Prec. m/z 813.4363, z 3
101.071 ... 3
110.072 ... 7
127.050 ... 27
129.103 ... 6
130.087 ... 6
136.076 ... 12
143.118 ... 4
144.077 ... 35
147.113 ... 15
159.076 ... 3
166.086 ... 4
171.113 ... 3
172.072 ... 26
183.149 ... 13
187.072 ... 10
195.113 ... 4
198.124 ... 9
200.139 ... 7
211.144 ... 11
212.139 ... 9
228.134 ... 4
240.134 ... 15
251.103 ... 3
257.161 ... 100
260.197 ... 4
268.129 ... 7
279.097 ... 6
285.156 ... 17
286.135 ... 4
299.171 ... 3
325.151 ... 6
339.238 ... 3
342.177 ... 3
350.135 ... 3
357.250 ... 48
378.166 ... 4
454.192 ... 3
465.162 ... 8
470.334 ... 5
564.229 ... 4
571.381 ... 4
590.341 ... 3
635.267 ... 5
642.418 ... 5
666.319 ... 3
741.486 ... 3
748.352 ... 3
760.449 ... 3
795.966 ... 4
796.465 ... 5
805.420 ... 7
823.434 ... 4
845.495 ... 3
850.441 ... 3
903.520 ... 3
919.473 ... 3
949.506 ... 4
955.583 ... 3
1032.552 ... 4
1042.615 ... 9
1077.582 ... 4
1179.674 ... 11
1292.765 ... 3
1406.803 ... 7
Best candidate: [Carbamidomethyl]-NIGEYDVAINLHSDVVATLPIK (confidence 80%); or another sequence or form (confidence 20%)
Observed mass: 2437.287 Da
Fragment annotation:
257.161  a2
357.250  y3
144.077  a1
172.072  b1
285.156  b2
147.113  y1
183.149  int LP-CO
136.076  immonium Y
211.144  int LP
1179.674  y11
187.072  int GE
1042.615  y10
465.162  int GEYD
1406.803  y13
110.072  immonium H
268.129  b2-NH3
200.139  int IN-CO
325.151  b3-NH3
130.087  y1-NH3
279.097  int YD
129.103  y1-H2O
470.334  y4
642.418  y6
796.465  y15^2+ iso1
260.197  y2
228.134  int IN
795.966  y15^2+
1077.582  y20^2+
143.118  int IG-CO
378.166  int YDV
571.381  y5
760.449  y14^2+
741.486  y7
590.341  y11^2+
299.171  int AIN
350.135  int GEY
342.177  b3
1292.765  y12
845.495  y16^2+
251.103  int YD-CO
159.076  int GE-CO
454.192  b4-NH3
955.583  y9
171.113  int IG
339.238  y3-H2O

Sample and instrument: Species of origin: Methylomonas sp. The study asks why a single-point mutation (L219M) in alanyl-tRNA synthetase raises lactate tolerance in the methanotroph Methylomonas sp. DH-1. Whole-cell proteomes of strains carrying wild-type AlaRS or AlaRS L219M were compared under normal growth and lactate stress. The sample: strain: DH-1; material: cells; medium: nitrate mineral salts medium with 20% methane. The peptides come from proteins digested with trypsin. Which instrument and fragmentation? Q Exactive Plus and HCD.